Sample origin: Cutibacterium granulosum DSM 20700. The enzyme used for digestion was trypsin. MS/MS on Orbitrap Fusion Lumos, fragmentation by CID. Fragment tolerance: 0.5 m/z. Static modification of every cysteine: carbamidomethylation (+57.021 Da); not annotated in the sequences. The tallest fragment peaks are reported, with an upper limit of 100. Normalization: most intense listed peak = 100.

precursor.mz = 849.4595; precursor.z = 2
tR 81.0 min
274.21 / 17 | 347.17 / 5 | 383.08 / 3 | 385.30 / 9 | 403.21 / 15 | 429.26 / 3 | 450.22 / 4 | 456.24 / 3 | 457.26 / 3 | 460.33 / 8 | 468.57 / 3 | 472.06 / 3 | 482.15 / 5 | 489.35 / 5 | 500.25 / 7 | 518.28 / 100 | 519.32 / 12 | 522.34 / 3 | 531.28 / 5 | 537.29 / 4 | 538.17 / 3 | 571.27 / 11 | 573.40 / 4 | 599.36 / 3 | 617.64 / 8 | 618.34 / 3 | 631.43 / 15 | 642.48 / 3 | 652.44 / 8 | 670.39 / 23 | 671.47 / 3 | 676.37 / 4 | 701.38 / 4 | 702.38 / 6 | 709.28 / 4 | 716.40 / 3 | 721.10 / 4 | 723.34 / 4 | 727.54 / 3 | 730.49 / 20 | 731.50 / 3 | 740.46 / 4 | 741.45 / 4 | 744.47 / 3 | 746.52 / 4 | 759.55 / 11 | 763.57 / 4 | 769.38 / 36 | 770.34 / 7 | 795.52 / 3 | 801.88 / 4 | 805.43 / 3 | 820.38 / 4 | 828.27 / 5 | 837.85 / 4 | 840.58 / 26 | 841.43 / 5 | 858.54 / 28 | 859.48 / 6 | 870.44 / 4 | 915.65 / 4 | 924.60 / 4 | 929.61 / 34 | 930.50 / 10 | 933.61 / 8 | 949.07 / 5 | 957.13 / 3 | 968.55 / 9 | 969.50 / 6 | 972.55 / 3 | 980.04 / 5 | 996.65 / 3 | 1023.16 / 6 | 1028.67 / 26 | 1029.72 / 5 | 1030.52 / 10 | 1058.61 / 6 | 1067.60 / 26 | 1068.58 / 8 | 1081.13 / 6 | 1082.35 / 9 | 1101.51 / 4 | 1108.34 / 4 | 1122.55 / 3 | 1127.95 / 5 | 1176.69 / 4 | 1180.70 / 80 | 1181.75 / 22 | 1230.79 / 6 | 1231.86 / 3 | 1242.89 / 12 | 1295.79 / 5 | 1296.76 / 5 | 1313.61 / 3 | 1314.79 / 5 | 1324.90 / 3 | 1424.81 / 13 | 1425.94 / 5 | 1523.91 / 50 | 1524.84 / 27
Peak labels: 274.21 -> y2 | 403.21 -> y3 | 518.28 -> y4 | 631.43 -> y5 | 730.49 -> y6 | 858.54 -> y7 | 929.61 -> y8 | 1028.67 -> y9 | 1242.89 -> y11 | 385.30 -> b4 | 456.24 -> b5 | 571.27 -> b6 | 670.39 -> b7 | 769.38 -> b8 | 968.55 -> b10 | 1067.60 -> b11 | 1180.70 -> b12 | 1424.81 -> b14 | 1523.91 -> b15 | 500.25 -> y4-H2O | 652.44 -> b7-H2O | 642.48 -> a7 | 519.32 -> y4 isotope | 671.47 -> b7 isotope | 731.50 -> y6 isotope | 770.34 -> b8 isotope | 859.48 -> y7 isotope | 930.50 -> y8 isotope | 969.50 -> b10 isotope | 1029.72 -> y9 isotope | 1068.58 -> b11 isotope | 1181.75 -> b12 isotope | 1425.94 -> b14 isotope | 1524.84 -> b15 isotope
Proposed peptide: DVAVADVVAQVLDEVR
Confidence: 0.99
Competing matches: none
Chemical formula: C73H124N20O26 | Precursor error: +2.9 ppm | Explained intensity: 68% | Bonds covered: 12 of 15 | Source protein: Proline--tRNA ligase (proS, U1F940) | Species: Cutibacterium granulosum | Order not shown by the fragments: D1-V4